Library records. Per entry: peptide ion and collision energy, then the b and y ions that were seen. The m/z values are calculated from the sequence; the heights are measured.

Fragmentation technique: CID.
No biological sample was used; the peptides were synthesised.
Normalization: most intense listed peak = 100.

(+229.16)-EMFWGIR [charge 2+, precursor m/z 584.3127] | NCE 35
1) [175.119 14] <y1+>
2) [288.203 2] <y2+>
3) [345.224 6] <y3+>
4) [359.213 23] <b1+>
5) [490.253 21] <b2+>
6) [531.304 13] <y4+>
7) [637.322 41] <b3+>
8) [678.372 16] <y5+>
9) [809.413 42] <y6+>
10) [823.401 34] <b4+>
11) [880.422 100] <b5+>
12) [993.507 47] <b6+>

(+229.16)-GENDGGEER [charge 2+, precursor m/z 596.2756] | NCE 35
1) [175.119 6] <y1+>
2) [287.192 5] <b1+>
3) [304.162 35] <y2+>
4) [388.662 5] <y7++>
5) [416.234 6] <b2+>
6) [433.204 2] <y3+>
7) [490.226 2] <y4+>
8) [530.277 10] <b3+>
9) [547.247 96] <y5+>
10) [645.304 100] <b4+>
11) [662.274 2] <y6+>
12) [702.326 6] <b5+>
13) [759.347 7] <b6+>
14) [776.317 9] <y7+>
15) [888.390 53] <b7+>
16) [1017.432 17] <b8+>

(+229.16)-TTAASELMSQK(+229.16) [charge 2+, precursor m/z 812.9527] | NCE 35
1) [331.218 9] <b1+>
2) [376.276 55] <y1+>
3) [432.266 14] <b2+>
4) [503.303 20] <b3+>
5) [504.334 15] <y2+>
6) [526.286 4] <y7++>
7) [561.805 2] <y8++>
8) [574.340 22] <b4+>
9) [591.366 25] <y3+>
10) [647.847 4] <y10++>
11) [661.372 6] <b5+>
12) [722.407 31] <y4+>
13) [790.414 100] <b6+>
14) [835.491 21] <y5+>
15) [903.498 31] <b7+>
16) [964.534 11] <y6+>
17) [1034.539 20] <b8+>
18) [1051.566 25] <y7+>
19) [1121.571 12] <b9+>
20) [1122.603 27] <y8+>
21) [1193.640 13] <y9+>
22) [1249.630 27] <b10+>
23) [1294.687 14] <y10+>

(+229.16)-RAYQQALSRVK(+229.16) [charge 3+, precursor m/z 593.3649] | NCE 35
1) [188.642 5] <y1++>
2) [193.639 1] <b1++>
3) [229.158 4] <b2++>
4) [310.690 5] <b3++>
5) [316.226 4] <y3++>
6) [359.742 10] <y4++>
7) [374.719 12] <b4++>
8) [376.276 96] <y1+>
9) [386.271 27] <b1+>
10) [416.284 10] <y5++>
11) [438.748 33] <b5++>
12) [451.803 15] <y6++>
13) [457.308 12] <b2+>
14) [474.267 73] <b6++>
15) [475.344 94] <y2+>
16) [515.832 13] <y7++>
17) [530.809 29] <b7++>
18) [579.861 63] <y8++>
19) [620.372 21] <b3+>
20) [631.445 24] <y3+>
21) [652.375 100] <b9++>
22) [661.393 40] <y9++>
23) [696.912 86] <y10++>
24) [701.909 82] <b10++>
25) [718.477 8] <y4+>
26) [748.430 17] <b4+>
27) [831.561 8] <y5+>
28) [876.489 9] <b5+>
29) [902.598 6] <y6+>
30) [947.526 13] <b6+>
31) [1030.657 5] <y7+>
32) [1060.610 9] <b7+>
33) [1147.642 4] <b8+>